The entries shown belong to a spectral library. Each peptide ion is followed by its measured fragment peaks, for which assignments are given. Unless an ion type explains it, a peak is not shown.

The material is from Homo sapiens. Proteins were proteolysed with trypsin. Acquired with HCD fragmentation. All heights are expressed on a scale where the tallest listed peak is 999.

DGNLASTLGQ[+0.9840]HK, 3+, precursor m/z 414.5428
x=110.072, h=320, label=imm H
x=129.103, h=430, label=y1-H2O
x=130.087, h=74, label=y1-NH3
x=145.061, h=254, label=a2
x=147.113, h=253, label=y1
x=155.045, h=87, label=b2-H2O
x=173.056, h=279, label=b2
x=266.160, h=290, label=y2-H2O
x=269.088, h=130, label=b3-H2O
x=284.172, h=465, label=y2
x=287.098, h=153, label=b3
x=324.131, h=102, label=int. GQ[+0.9840]H
x=386.203, h=94, label=y7++
x=421.723, h=86, label=y8++
x=452.228, h=116, label=y4-H2O
x=470.234, h=999, label=y4
x=583.321, h=522, label=y5
x=684.362, h=288, label=y6
x=771.397, h=526, label=y7
x=842.434, h=319, label=y8
Match probability: 99%